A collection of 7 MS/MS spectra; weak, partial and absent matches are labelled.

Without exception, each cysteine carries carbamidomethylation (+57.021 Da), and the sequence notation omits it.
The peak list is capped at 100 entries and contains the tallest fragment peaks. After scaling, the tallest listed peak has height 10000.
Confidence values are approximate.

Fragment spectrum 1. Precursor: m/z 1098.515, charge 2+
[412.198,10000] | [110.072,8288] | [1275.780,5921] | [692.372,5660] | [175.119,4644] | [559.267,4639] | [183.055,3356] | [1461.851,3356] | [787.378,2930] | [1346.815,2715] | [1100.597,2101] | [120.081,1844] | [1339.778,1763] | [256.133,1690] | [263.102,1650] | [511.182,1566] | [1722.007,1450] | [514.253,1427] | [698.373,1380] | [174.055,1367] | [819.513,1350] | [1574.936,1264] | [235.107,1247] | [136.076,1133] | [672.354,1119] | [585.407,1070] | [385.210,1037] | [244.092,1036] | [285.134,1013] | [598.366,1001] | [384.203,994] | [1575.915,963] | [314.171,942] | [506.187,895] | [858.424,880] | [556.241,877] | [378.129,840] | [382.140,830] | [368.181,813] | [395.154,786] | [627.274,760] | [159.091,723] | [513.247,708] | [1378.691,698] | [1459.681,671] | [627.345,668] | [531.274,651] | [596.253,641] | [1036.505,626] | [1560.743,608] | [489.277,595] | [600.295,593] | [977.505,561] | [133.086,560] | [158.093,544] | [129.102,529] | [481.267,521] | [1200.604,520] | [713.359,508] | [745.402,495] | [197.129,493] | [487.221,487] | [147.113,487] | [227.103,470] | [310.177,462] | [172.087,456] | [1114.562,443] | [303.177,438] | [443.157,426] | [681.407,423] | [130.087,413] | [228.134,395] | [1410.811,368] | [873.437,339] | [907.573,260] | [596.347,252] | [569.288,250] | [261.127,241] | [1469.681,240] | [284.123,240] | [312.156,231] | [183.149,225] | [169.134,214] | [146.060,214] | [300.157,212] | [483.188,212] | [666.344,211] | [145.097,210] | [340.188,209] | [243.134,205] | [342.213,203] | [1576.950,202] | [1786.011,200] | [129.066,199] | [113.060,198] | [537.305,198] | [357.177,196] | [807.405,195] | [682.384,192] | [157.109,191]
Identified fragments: 120.081 (F immonium); 136.076 (Y immonium); 157.109 (y(1)-H2O); 158.093 (y(1)-NH3); 175.119 (y(1)); 340.188 (a(3)); 368.181 (b(3)); 481.267 (b(4)); 489.277 (y(5)); 873.437 (y(9)); 1036.505 (y(10)); 1469.681 (y(14))
Candidate sequences:
* (fo)-LPELM(ox)VFGNDYPTADGTGVR [unlikely]
Measured neutral mass: 2195.015 Da

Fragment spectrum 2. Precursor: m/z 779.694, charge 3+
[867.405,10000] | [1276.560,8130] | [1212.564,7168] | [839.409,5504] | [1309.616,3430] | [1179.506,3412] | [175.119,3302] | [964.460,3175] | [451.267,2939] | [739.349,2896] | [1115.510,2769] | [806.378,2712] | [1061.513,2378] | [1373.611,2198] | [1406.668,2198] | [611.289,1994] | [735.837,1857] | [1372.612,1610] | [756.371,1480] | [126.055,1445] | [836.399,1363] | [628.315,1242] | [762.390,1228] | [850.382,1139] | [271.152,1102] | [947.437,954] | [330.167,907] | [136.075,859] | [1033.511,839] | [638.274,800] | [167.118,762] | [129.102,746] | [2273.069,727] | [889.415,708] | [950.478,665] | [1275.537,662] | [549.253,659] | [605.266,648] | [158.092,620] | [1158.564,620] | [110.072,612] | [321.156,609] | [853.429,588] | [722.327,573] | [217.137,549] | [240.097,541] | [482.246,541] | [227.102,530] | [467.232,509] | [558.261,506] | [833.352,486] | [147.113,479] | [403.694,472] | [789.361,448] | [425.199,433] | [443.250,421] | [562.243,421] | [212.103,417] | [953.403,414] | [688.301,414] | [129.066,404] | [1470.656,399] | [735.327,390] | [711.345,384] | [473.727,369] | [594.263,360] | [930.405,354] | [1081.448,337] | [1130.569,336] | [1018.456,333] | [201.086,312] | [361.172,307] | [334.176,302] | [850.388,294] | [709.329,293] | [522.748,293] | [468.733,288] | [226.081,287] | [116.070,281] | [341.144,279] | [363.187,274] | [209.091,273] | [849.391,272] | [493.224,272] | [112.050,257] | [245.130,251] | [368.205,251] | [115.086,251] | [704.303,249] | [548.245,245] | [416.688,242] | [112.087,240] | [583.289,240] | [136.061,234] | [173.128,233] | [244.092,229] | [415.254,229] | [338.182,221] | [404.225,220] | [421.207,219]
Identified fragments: 112.087 (R-NH3 immonium); 158.092 (y(1)-NH3); 175.119 (y(1)); 209.091 (internal-PE-H2O); 212.103 (internal-PN); 226.081 (internal-NE-H2O); 227.102 (internal-PE); 244.092 (internal-NE); 271.152 (b(3)); 341.144 (internal-PNE); 361.172 (b(7)-H2O²⁺); 368.205 (b(4)); 403.694 (y(6)²⁺); 404.225 (y(3)); 421.207 (internal-PPPE); 425.199 (b(8)-H2O²⁺); 473.727 (b(9)-H2O²⁺); 482.246 (b(5)); 522.748 (b(10)-NH3²⁺); 594.263 (b(6)-NH3); 605.266 (y(4)-NH3); 611.289 (b(6)); 628.315 (b(12)²⁺); 709.329 (y(5)); 722.327 (b(7)-NH3); 735.837 (y(12)²⁺); 739.349 (b(7)); 789.361 (y(6)-NH3); 806.378 (y(6)); 839.409 (a(8)); 849.391 (b(8)-H2O); 850.382 (b(8)-NH3); 850.388 (b(8)-H2O 13C); 867.405 (b(8)); 889.415 (y(7)-CH4SO); 947.437 (b(9)-NH3); 953.403 (y(7)); 964.460 (b(9)); 1018.456 (y(8)-CH4SO); 1033.511 (a(10)); 1061.513 (b(10)); 1115.510 (y(9)-CH4SO); 1130.569 (a(11)); 1158.564 (b(11)); 1179.506 (y(9)); 1212.564 (y(10)-CH4SO); 1276.560 (y(10)); 1309.616 (y(11)-CH4SO); 1373.611 (y(11)); 1406.668 (y(12)-CH4SO); 1470.656 (y(12))
Candidate sequences:
* GGRPNEQQPPPPEM(ox)PSW(diox)TQR [probable]
PTMs: oxidation on M14 and dioxidation on W17
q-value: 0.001
Measured neutral mass: 2336.060 Da

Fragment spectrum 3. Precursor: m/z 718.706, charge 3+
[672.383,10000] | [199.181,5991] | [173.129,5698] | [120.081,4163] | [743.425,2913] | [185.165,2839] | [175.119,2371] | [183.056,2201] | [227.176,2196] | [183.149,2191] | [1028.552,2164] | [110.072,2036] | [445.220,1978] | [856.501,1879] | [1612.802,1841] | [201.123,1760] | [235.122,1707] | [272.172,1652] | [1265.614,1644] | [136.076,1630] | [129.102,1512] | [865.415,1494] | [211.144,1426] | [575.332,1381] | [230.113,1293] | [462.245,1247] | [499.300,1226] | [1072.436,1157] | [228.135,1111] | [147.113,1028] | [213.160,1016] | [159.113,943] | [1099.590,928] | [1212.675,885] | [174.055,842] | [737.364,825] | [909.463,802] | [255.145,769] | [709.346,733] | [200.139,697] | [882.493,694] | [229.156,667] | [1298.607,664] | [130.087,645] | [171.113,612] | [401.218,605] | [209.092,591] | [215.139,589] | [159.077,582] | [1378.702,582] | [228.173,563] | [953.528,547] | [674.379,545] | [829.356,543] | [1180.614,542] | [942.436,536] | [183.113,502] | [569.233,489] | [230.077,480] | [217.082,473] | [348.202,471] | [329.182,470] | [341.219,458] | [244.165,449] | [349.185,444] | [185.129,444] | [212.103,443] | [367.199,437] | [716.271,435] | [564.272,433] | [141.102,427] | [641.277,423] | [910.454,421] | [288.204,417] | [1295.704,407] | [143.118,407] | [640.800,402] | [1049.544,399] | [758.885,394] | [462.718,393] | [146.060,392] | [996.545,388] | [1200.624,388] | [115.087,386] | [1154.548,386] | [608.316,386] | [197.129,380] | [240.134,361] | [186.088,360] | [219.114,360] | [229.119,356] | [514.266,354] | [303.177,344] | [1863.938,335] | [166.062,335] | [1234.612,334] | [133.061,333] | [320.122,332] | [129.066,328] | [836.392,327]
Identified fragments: 110.072 (H immonium); 175.119 (y(1)); 199.181 (a(2)); 227.176 (b(2)); 255.145 (y(2)-NH3); 272.172 (y(2)); 401.218 (internal-PLW(kyn)); 445.220 (y(3)-NH3); 462.245 (y(3)); 462.718 (b(8)-H2O²⁺); 575.332 (y(4)); 640.800 (b(12)-H2O²⁺); 672.383 (y(5)); 743.425 (y(6)); 856.501 (y(7)); 942.436 (b(8)); 953.528 (y(8)-H2O); 1028.552 (y(9)); 1099.590 (y(10)); 1212.675 (y(11)); 1234.612 (b(12)-CH4SO); 1295.704 (y(12)-CH4SO); 1298.607 (b(12)); 1863.938 (y(17)-CH4SO)
Candidate sequences:
* LLTDSQHM(ox)LAGDLAPLW(kyn)PR [probable]
PTMs: oxidation on M8 and oxidation to kynurenine on W17
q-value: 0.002
Measured neutral mass: 2153.096 Da

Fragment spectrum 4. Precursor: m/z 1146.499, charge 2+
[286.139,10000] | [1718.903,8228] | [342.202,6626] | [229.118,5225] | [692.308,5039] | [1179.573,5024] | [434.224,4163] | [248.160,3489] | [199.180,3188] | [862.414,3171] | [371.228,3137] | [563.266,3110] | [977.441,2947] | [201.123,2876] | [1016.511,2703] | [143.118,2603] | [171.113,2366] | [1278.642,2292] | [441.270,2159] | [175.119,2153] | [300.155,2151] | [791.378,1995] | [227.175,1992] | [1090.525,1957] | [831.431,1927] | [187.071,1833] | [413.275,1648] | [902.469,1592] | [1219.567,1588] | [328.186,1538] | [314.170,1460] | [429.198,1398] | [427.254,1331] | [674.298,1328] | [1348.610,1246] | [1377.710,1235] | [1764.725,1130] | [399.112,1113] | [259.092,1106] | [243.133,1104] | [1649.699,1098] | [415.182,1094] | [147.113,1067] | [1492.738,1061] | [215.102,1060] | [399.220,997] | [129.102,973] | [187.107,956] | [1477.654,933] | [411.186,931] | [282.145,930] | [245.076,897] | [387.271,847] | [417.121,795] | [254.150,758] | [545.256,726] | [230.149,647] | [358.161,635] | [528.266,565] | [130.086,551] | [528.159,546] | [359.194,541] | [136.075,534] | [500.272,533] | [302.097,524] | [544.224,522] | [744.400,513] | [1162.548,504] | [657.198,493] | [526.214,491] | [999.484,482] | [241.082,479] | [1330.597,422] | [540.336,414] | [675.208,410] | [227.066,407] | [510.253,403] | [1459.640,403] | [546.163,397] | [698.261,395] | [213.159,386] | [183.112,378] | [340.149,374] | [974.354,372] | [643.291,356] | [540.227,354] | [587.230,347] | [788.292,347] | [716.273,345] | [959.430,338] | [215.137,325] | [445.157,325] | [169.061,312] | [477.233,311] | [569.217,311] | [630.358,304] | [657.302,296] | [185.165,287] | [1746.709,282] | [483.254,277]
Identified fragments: 129.102 (y(1)-H2O); 130.086 (y(1)-NH3); 143.118 (internal-GL-CO); 147.113 (y(1)); 169.061 (internal-EG-H2O); 171.113 (internal-GL); 187.071 (internal-EG); 201.123 (a(2)); 215.137 (internal-LE-CO); 227.066 (internal-EN(deam)-H2O); 229.118 (b(2)); 230.149 (y(2)-H2O); 241.082 (internal-EE-H2O); 243.133 (internal-LE); 245.076 (internal-EN(deam)); 248.160 (y(2)); 259.092 (internal-EE); 282.145 (internal-EGL-H2O); 286.139 (b(3)); 300.155 (internal-EGL); 302.097 (internal-EN(deam)G); 340.149 (internal-LEN(deam)-H2O); 358.161 (internal-LEN(deam)); 359.194 (y(3)-H2O); 371.228 (a(4)); 399.220 (b(4)); 415.182 (internal-GLEN(deam)); 417.121 (internal-EN(deam)GD); 429.198 (internal-EGLE); 434.224 (y(4)); 445.157 (internal-EEGE); 500.272 (a(5)); 510.253 (b(5)-H2O); 528.266 (b(5)); 545.256 (y(5)-H2O); 563.266 (y(5)); 643.291 (b(6)); 674.298 (y(6)-H2O); 692.308 (y(6)); 791.378 (y(7)); 862.414 (y(8)); 959.430 (y(9)-H2O); 977.441 (y(9)); 1090.525 (y(10)); 1219.567 (y(11)); 1330.597 (y(12)-H2O); 1348.610 (y(12)); 1459.640 (y(13)-H2O); 1477.654 (y(13)); 1649.699 (y(15)); 1746.709 (y(16)-H2O); 1764.725 (y(16))
Candidate sequences:
* VEGLEN(deam)GDEEELDAVEEGETK [confident]
PTMs: deamidation on N6
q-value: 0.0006
Measured neutral mass: 2290.983 Da

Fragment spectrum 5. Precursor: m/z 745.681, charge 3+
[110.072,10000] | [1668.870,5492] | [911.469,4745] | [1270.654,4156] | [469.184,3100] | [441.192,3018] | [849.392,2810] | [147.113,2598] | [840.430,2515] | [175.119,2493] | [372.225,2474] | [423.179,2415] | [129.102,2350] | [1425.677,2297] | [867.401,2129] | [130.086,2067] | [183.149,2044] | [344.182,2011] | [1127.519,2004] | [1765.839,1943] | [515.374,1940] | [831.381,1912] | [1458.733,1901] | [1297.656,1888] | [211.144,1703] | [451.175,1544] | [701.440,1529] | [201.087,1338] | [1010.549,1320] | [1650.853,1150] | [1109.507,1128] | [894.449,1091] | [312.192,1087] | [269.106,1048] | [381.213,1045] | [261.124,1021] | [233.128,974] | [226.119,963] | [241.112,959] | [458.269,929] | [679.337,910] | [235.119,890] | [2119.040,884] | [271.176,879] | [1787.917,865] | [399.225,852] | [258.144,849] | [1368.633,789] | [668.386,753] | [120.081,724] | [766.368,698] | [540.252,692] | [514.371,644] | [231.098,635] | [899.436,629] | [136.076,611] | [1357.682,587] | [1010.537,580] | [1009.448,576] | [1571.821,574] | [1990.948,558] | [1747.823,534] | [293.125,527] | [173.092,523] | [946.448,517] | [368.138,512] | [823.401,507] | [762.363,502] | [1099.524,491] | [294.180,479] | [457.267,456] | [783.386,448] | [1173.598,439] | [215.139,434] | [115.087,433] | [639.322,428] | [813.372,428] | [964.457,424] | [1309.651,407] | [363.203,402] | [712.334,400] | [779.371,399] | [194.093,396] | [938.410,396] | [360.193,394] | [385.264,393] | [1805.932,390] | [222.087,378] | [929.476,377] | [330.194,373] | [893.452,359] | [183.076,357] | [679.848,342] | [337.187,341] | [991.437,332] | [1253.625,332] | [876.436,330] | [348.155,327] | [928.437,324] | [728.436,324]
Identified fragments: 110.072 (H immonium); 129.102 (y(1)-H2O); 130.086 (y(1)-NH3); 136.076 (Y immonium); 147.113 (y(1)); 173.092 (a(2)); 183.076 (b(2)-H2O); 183.149 (internal-PL-CO); 201.087 (b(2)); 211.144 (internal-PL); 215.139 (internal-LT); 226.119 (internal-PQ); 233.128 (internal-PY-CO); 235.119 (internal-HP); 241.112 (internal-MH-CO); 258.144 (y(2)-NH3); 261.124 (internal-PY); 269.106 (internal-MH); 294.180 (internal-PLT-H2O); 312.192 (internal-PLT); 348.155 (internal-SPY); 360.193 (internal-PYV); 372.225 (y(3)); 399.225 (internal-PLTS); 441.192 (a(4)); 451.175 (b(4)-H2O); 469.184 (b(4)); 668.386 (y(6)-H3PO4); 762.363 (b(7)-H2O); 766.368 (y(6)); 840.430 (y(8)-H3PO4); 849.392 (b(8)-H2O); 867.401 (b(8)); 911.469 (y(9)-H3PO4); 938.410 (y(8)); 946.448 (b(9)-H2O); 964.457 (b(9)); 991.437 (y(9)-H2O); 1009.448 (y(9)); 1010.537 (y(10)-H3PO4); 1099.524 (a(10)); 1109.507 (b(10)-H2O); 1127.519 (b(10)); 1173.598 (y(11)-H3PO4); 1270.654 (y(12)-H3PO4); 1357.682 (y(13)-H3PO4); 1368.633 (y(12)); 1458.733 (y(14)-H3PO4); 1571.821 (y(15)-H3PO4); 1668.870 (y(16)-H3PO4); 1765.839 (b(17)-H3PO4); 1805.932 (y(17)-H3PO4); 1990.948 (b(19)-H3PO4)
Candidate sequences:
* EAMHPLTSPYVAGDRAS(ph)PQK [probable]
PTMs: phosphorylation on S17
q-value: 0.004
Measured neutral mass: 2234.021 Da

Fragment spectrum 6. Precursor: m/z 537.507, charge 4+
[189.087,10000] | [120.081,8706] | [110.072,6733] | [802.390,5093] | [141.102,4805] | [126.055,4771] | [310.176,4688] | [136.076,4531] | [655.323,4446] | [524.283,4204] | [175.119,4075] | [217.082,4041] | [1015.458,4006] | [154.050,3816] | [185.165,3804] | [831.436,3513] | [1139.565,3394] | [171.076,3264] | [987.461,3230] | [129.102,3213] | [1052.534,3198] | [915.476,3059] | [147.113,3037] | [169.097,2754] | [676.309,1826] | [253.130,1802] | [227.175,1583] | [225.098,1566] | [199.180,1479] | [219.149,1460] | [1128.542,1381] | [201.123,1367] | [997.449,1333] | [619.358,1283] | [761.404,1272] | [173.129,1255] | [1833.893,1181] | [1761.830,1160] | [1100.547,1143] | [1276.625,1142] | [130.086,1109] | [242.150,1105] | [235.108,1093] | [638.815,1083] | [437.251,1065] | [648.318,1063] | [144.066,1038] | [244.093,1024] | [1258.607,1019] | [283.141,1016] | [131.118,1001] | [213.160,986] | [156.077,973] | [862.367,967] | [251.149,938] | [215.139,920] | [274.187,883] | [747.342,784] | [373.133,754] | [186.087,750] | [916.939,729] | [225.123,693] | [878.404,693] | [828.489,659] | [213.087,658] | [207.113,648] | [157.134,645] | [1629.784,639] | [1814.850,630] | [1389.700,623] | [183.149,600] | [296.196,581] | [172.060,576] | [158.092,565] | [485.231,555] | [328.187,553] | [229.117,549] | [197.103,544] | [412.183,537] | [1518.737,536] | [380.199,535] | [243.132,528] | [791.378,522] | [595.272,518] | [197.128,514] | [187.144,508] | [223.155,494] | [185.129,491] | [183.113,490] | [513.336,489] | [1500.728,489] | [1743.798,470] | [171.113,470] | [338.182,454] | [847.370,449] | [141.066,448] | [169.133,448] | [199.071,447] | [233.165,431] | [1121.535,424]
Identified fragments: 110.072 (H immonium); 120.081 (F immonium); 136.076 (Y immonium); 141.102 (internal-PA-CO); 158.092 (y(1)-NH3); 169.097 (internal-PA); 175.119 (y(1)); 186.087 (internal-AN); 189.087 (a(2)); 197.103 (internal-HS-CO); 199.071 (b(2)-H2O); 215.139 (internal-EL-CO); 217.082 (b(2)); 223.155 (internal-LH-CO); 225.098 (internal-HS); 225.123 (internal-EL-H2O); 243.132 (internal-EL); 244.093 (internal-NE); 251.149 (internal-LH); 274.187 (y(2)); 283.141 (internal-PAN); 338.182 (internal-LHS); 373.133 (internal-NEE); 412.183 (internal-EPAN); 437.251 (y(3)); 524.283 (y(4)); 638.815 (y(10)²⁺); 655.323 (y(5)); 802.390 (y(6)); 915.476 (y(7)); 916.939 (y(15)²⁺); 1052.534 (y(8)); 1139.565 (y(9)); 1258.607 (y(10)-H2O); 1276.625 (y(10)); 1389.700 (y(11)); 1500.728 (y(12)-H2O); 1629.784 (y(13)-H2O); 1761.830 (y(14)); 1814.850 (y(15)-H2O)
Candidate sequences:
* SEPANEELHSHLFMSYVR via the M+1 peak [confident]
PTMs: none
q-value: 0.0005
Measured neutral mass: 2145.999 Da (M+1 peak)

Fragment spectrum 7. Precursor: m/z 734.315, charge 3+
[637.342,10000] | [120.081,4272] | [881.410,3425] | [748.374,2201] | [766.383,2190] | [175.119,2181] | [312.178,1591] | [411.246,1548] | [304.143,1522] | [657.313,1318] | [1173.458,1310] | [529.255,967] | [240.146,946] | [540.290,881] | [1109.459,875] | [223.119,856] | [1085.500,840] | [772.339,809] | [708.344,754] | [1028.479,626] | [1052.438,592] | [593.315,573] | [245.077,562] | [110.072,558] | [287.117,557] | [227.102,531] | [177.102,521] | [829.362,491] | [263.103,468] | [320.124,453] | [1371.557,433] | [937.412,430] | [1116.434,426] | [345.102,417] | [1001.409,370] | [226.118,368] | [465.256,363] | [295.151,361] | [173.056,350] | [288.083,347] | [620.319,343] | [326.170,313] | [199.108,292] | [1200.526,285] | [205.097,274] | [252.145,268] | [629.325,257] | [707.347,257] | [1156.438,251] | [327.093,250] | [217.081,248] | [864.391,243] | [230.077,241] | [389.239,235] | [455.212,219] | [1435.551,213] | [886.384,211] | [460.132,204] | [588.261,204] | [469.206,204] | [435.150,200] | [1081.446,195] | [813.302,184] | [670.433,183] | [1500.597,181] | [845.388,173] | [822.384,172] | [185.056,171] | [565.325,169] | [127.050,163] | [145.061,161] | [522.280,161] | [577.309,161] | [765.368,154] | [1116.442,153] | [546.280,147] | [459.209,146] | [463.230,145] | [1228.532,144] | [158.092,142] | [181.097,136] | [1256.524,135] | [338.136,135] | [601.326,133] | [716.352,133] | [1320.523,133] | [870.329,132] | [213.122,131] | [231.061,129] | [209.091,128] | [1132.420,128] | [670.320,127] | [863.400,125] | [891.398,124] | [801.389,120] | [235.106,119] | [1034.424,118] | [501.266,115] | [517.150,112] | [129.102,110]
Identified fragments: 110.072 (H immonium); 120.081 (F immonium); 145.061 (internal-N(deam)G-CO); 158.092 (y(1)-NH3); 173.056 (internal-N(deam)G); 175.119 (y(1)); 177.102 (internal-GF-CO); 199.108 (internal-EP-CO); 205.097 (internal-GF); 209.091 (internal-EP-H2O); 217.081 (internal-DE-CO); 226.118 (internal-PQ); 227.102 (internal-EP); 230.077 (internal-N(deam)GG); 231.061 (internal-DD); 235.106 (internal-FD-CO); 240.146 (b(2)-CH4SO); 245.077 (internal-DE); 263.103 (internal-FD); 287.117 (b(2)-NH3); 288.083 (internal-GDD); 295.151 (y(2)-NH3); 304.143 (b(2)); 312.178 (y(2)); 320.124 (internal-DGF); 326.170 (internal-PEV); 345.102 (internal-N(deam)GGD); 411.246 (y(3)); 435.150 (internal-DDGF); 455.212 (internal-EPEV); 463.230 (internal-PEVH); 465.256 (b(4)-CH4SO); 469.206 (internal-PQQN(deam)); 522.280 (y(4)-H2O); 529.255 (b(4)); 540.290 (y(4)); 593.315 (b(5)-CH4SO); 620.319 (y(5)-NH3); 637.342 (y(5)); 657.313 (b(5)); 708.344 (b(6)-CH4SO); 748.374 (y(6)-H2O); 765.368 (b(7)-CH4SO); 766.383 (y(6)); 772.339 (b(6)); 822.384 (b(8)-CH4SO); 829.362 (b(7)); 863.400 (y(7)-H2O); 864.391 (y(7)-NH3); 881.410 (y(7)); 886.384 (b(8)); 937.412 (b(9)-CH4SO); 1001.409 (b(9)); 1028.479 (y(8)); 1052.438 (b(10)-CH4SO); 1085.500 (y(9)); 1109.459 (b(11)-CH4SO); 1116.434 (b(10)); 1156.438 (b(11)-NH3); 1173.458 (b(11)); 1200.526 (y(10)); 1256.524 (b(12)-CH4SO); 1320.523 (b(12)); 1371.557 (b(13)-CH4SO); 1435.551 (b(13)); 1500.597 (b(14)-CH4SO)
Candidate sequences:
* M(ox)RPQQN(deam)GGDDGFDEPEVHR [confident]
PTMs: oxidation on M1 and deamidation on N6
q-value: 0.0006
Measured neutral mass: 2199.923 Da

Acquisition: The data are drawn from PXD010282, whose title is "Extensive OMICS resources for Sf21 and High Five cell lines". The study covers Spodoptera frugiperda and Trichoplusia ni. Enzyme used for proteolysis: trypsin. Peaks come from MaxQuant's processed lists, in which most multiply charged fragments are given as 1+.